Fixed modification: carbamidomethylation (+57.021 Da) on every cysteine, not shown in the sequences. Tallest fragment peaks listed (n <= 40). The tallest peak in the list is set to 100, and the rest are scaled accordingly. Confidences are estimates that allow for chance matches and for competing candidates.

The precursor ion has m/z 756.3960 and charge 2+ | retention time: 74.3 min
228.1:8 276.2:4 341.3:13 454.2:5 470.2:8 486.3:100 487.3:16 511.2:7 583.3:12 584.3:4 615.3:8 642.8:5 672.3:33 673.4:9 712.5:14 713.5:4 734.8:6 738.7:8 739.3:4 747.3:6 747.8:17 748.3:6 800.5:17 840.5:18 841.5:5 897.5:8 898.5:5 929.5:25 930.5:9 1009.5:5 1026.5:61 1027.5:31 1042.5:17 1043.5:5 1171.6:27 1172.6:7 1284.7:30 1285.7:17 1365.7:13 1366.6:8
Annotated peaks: 276.2 -> y2 +EK | 486.3 -> y4 +PL | 615.3 -> y5 +E | 672.3 -> y6 +G | 800.5 -> y7 +Q | 929.5 -> y8 +E | 1042.5 -> y9 +L | 1171.6 -> y10 +E | 1284.7 -> y11 +I | 642.8 -> y11++ | 228.1 -> b2 +VQ | 341.3 -> b3 +I | 470.2 -> b4 +E | 583.3 -> b5 +L | 712.5 -> b6 +E | 840.5 -> b7 +Q | 897.5 -> b8 +G | 1026.5 -> b9 +E | 1365.7 -> b12 +PLE | 1009.5 -> b9-NH3 | 747.3 -> precursor-H2O++ | 487.3 -> y4 iso1 | 584.3 -> b5 iso1 | 673.4 -> y6 iso1 | 713.5 -> b6 iso1 | 841.5 -> b7 iso1 | 898.5 -> b8 iso1 | 930.5 -> y8 iso1 | 1027.5 -> b9 iso1 | 1043.5 -> y9 iso1 | 1172.6 -> y10 iso1 | 1285.7 -> y11 iso1 | 1366.6 -> b12 iso1
Peptide: VQIELEQGEPLEK
Confidence in the match: 99%
Modifications: none; Precursor error: -6.9 ppm; Taxon: Prymnesium parvum; Order not shown by the fragments: V1-Q2, P10-L11

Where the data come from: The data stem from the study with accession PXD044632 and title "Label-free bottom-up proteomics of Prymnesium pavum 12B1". Sample source (organism): Prymnesium parvum. Recorded for this sample: strain: 12B1; material: lyophilized cell pellet; extract: tryptic peptides (urea/SDS lysate). Protein digestion was performed with trypsin. How were the spectra acquired? On Orbitrap Fusion, using CID. Low-resolution MS/MS; allow 0.5 m/z on fragment masses.